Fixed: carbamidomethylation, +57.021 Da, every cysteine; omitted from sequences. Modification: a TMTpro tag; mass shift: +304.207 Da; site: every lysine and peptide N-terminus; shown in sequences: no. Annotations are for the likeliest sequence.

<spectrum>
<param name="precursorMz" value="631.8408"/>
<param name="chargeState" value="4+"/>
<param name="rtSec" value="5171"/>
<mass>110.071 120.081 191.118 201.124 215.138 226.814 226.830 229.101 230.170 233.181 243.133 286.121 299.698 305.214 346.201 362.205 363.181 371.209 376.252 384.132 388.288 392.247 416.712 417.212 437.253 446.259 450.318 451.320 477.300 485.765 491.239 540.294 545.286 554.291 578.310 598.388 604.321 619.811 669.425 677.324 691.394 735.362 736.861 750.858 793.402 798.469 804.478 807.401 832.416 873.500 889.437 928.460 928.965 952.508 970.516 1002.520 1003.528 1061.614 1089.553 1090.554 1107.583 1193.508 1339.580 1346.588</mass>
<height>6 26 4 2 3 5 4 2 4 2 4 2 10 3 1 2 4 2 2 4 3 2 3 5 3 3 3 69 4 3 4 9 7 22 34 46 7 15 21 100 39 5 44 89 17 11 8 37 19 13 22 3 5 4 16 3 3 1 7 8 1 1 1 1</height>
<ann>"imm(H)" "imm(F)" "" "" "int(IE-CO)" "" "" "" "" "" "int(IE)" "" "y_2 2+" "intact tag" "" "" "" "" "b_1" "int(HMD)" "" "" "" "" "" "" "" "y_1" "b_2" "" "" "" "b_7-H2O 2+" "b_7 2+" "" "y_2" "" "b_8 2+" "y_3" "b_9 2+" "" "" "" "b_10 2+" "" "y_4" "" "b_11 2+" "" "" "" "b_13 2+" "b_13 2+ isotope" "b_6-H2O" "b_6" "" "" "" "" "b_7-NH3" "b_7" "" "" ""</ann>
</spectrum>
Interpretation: ATYTQTHMDFIIEAFK
ID confidence: 0.99
Formula: C104[13C]14H180N22[15N]4O32S | Mass error: +0.5 ppm | Bond coverage: 12 of 15 | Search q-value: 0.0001 | Observed mass: 2523.334 Da | Order taken from the database: Y3-T6

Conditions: Cleavage enzyme: trypsin. The instrument in this experiment was Orbitrap Fusion Lumos.